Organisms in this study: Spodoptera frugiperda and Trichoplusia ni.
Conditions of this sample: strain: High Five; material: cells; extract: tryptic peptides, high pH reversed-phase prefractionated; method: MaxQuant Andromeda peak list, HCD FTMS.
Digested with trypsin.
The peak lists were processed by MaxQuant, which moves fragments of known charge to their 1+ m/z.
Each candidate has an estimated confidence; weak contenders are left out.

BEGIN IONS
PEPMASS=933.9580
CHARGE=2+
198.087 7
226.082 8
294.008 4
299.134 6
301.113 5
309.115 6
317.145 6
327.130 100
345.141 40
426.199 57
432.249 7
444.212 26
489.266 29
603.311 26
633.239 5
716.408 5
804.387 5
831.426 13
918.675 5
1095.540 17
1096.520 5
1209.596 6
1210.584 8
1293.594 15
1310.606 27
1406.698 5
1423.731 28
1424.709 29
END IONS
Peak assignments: 432.249 y(4), 489.266 y(5) +G, 603.311 y(6) +N, 716.408 y(7) +L, 831.426 y(8) +D, 1095.540 y(10) +YT, 1209.596 y(11) +N, 1310.606 y(12) +T, 1423.731 y(13) +I, 345.141 b(3) +[Acetyl]-SNT, 444.212 b(4) +V, 1293.594 y(12)-17, 1406.698 y(13)-17, 226.082 b(2)-18, 327.130 b(3)-18, 426.199 b(4)-18, 317.145 a(3)
Call: [Acetyl]-SNTVITNYTDLNGPSTK (very strong)
Formula: C79H127N21O31
Theoretical neutral mass: 1865.9007 Da
Share of listed intensity explained: 83%
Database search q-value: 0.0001
Residues the ladder does not order: S1-T3, Y8-T9, P14-K17